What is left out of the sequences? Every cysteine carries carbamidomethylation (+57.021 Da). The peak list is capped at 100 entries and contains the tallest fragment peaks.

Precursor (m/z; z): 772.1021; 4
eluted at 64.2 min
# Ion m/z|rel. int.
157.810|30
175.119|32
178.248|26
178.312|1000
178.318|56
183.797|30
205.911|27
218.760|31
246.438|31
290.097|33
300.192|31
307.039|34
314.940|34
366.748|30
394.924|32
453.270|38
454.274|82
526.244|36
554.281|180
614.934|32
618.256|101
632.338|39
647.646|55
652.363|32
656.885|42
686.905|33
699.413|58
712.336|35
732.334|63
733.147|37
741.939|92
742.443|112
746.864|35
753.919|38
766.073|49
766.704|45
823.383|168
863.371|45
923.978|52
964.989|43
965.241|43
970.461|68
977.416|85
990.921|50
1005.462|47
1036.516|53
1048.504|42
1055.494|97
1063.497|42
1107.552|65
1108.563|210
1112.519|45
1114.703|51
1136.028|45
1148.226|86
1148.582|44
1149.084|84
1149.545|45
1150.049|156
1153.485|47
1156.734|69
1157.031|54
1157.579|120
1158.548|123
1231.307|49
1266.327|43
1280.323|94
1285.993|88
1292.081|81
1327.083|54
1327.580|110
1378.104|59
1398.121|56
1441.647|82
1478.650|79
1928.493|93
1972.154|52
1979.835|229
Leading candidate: STSGPGMPMNWPQFEEWNPDLPHTTTK
Assignment confidence: 0.90
Modified residues: none; Elemental formula: C137H197N35O43S2; Precursor mass error: +1.5 ppm; Matched intensity: 30%; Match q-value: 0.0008; Species: Homo sapiens; Precursor neutral mass: 3084.379 Da
Peak identities:
- 1979.835: c17
- 1108.563: z10+H
- 554.281: z10++
- 823.383: y20+++
- 1327.580: c23++ iso1
- 618.256: b7
- 1055.494: z17++
- 977.416: c10
- 1292.081: z21++
- 1478.650: c26++
- 970.461: y16++
- 1107.552: z10
- 732.334: c8
- 1327.083: c23++
- 1112.519: z18++
- 863.371: c9
- 1063.497: y17++
- 526.244: NWPQ internal

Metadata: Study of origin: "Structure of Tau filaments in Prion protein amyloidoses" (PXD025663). In terms of species, the sample is from Homo sapiens. The sample: material: frontal cortex; clinical group: Alzheimer disease; extract: sarkosyl-insoluble Tau fraction. Digestion: trypsin. Instrument = Orbitrap Fusion Lumos; fragmentation = EThcD.